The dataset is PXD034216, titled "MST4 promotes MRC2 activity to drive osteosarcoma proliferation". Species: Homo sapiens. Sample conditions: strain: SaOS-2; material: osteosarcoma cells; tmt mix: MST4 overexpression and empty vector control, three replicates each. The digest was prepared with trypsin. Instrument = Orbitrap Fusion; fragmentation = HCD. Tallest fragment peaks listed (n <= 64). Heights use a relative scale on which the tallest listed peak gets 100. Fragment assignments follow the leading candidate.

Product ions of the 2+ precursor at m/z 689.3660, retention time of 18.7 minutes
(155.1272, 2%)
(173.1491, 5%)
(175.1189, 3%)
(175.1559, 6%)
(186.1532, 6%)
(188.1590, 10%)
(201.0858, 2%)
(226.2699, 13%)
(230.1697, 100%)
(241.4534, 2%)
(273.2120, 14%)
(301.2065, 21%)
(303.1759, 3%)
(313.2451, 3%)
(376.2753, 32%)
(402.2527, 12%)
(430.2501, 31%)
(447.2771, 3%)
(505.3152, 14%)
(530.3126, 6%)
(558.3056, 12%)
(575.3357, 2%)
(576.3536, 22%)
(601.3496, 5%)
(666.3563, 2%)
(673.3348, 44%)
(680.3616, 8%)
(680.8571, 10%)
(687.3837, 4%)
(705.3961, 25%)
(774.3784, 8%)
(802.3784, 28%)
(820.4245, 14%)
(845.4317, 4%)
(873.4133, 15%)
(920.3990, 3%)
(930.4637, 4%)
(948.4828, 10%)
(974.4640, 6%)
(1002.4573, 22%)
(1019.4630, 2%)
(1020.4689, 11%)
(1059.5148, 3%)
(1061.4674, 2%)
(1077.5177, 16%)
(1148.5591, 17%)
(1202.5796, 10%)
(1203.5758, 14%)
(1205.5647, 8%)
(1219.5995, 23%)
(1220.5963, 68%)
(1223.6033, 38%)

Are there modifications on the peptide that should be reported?
Reportable modification: yes; a TMT 6/10/11-plex tag on the N-terminus and a TMT 6/10/11-plex tag on K8.

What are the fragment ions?
cleaved tag (230.1697), b4 (673.3348), y1 (376.2753), b2 (430.2501), b5 (802.3784), y4 (705.3961), y3 (576.3536), b7 (1002.4573), b1 (301.2065), y7 (1077.5177), b6 (873.4133), a1 (273.2120), y2 (505.3152), y5 (820.4245), b3 (558.3056), a2 (402.2527), p-NH3^2 (680.8571), y6 (948.4828), a5 (774.3784), p-H2O^2 (680.3616), a7 (974.4640), a3 (530.3126), y4-H2O (687.3837), y6-H2O (930.4637), y7-H2O (1059.5148), EA internal (201.0858)

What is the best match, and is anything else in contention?
(tmt)-AEQDEAEK(tmt)
How sure: firm, 99%